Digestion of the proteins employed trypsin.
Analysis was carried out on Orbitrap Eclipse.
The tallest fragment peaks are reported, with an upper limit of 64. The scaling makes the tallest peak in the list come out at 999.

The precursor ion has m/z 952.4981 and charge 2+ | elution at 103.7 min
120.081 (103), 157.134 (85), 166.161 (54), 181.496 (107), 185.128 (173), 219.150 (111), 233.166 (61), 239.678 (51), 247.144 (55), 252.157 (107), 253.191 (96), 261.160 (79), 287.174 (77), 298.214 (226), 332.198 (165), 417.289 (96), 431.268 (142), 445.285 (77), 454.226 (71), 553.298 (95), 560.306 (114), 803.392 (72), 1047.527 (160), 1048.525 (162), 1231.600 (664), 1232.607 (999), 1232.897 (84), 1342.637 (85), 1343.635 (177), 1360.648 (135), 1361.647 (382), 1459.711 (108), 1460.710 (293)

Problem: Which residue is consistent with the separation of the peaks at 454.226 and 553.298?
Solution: The residue matching the gap of 99.072 is valine (V), residue mass 99.068.

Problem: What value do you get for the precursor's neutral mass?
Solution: 1902.982 Da; that is (m/z − 1.00728) times 2.

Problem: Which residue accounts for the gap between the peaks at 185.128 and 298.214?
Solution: Here the gap is 113.086, a match for leucine or isoleucine (L/I) with its residue mass of 113.084.

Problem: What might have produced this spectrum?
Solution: IALFVEPSPFSYVSGYK (confidence 99%)

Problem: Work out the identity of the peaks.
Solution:
| m/z | ion |
|---|---|
| 1232.607 | y11 iso1 |
| 1231.600 | y11 |
| 298.214 | b3 |
| 1343.635 | y12-NH3 |
| 185.128 | b2 |
| 332.198 | int ALF |
| 1048.525 | y9 iso1 |
| 1047.527 | y9 |
| 431.268 | int ALFV |
| 1360.648 | y12 |
| 219.150 | int FV-CO |
| 1459.711 | y13 |
| 120.081 | Imm-F |
| 417.289 | a4 |
| 553.298 | y5 |
| 157.134 | a2 |
| 1342.637 | y12-H2O |
| 261.160 | int LF |
| 445.285 | b4 |
| 803.392 | y7 |
| 454.226 | y4 |
| 233.166 | int LF-CO |
| 247.144 | int FV |

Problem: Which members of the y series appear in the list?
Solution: y4, y5, y7, y9, y11, y12 and y13.

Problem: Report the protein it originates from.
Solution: Sulfoquinovosyl transferase sqd2 (KIW84_076735, A0A9D4VZ11, Pisum sativum), residues 118 to 134.